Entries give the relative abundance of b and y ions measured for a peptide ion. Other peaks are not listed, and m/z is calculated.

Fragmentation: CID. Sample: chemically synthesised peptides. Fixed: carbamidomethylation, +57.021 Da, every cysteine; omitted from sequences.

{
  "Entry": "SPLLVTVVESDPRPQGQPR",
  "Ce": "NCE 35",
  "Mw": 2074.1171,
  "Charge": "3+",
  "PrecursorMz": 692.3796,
  "m_z": [468.2621,683.3471,783.4052,832.9394,938.5557,889.4814,946.0234,732.8813,1140.6146,510.3286,411.2602,633.8129,611.3763,710.4447,935.5170,298.1761,341.6852,951.0100,1025.5878,525.7756,569.2916,585.3104,809.5131,1237.6675,682.3631,745.9143,838.4642,902.4836,272.1717,400.2303,457.2518,229.1295,994.5498],
  "height": [100,63,53,34,22,21,21,14,13,11,8,8,7,7,7,6,6,6,6,5,5,5,5,4,3,3,3,3,2,2,2,1,1],
  "ann": ["y8^2","y12^2","y14^2","y15^2","b9","y16^2","y17^2","y13^2","b11","b5","b4","y11^2","b6","b7","y8","b3","y6^2","b18^2","b10","y9^2","y10^2","y5","b8","b12","y6","b14^2","y7","b17^2","y2","y3","y4","y4^2","y18^2"]
}

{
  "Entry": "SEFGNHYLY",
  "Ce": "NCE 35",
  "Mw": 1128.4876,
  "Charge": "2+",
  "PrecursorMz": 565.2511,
  "m_z": [948.4210,913.4203,474.7141,457.2138,182.0812,217.0819,766.3519,458.2286,835.3369,295.1652,364.1503,672.2736,595.2875,709.3304,418.1721,521.7350,535.2147],
  "height": [100,45,33,32,30,18,18,10,10,6,5,3,2,2,1,1,1],
  "ann": ["b8","y7","b8^2","y7^2","y1","b2","y6","y3","b7","y2","b3","b6","y4","y5","b7^2","y8^2","b5"]
}

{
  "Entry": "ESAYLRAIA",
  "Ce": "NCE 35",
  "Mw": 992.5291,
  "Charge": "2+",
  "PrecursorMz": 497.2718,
  "m_z": [430.2773,452.7480,543.3613,432.7505,706.4246,777.4617,791.4046,451.1823,396.2060,389.2345,203.1390,353.7159,720.3675,217.0819,274.1761,288.1190,564.2664,272.1843],
  "height": [100,50,27,20,11,7,7,6,5,4,3,3,3,2,2,2,2,1],
  "ann": ["y4","b8^2","y5","y8^2","y6","y7","b7","b4","b7^2","y7^2","y2","y6^2","b6","b2","y3","b3","b5","y5^2"]
}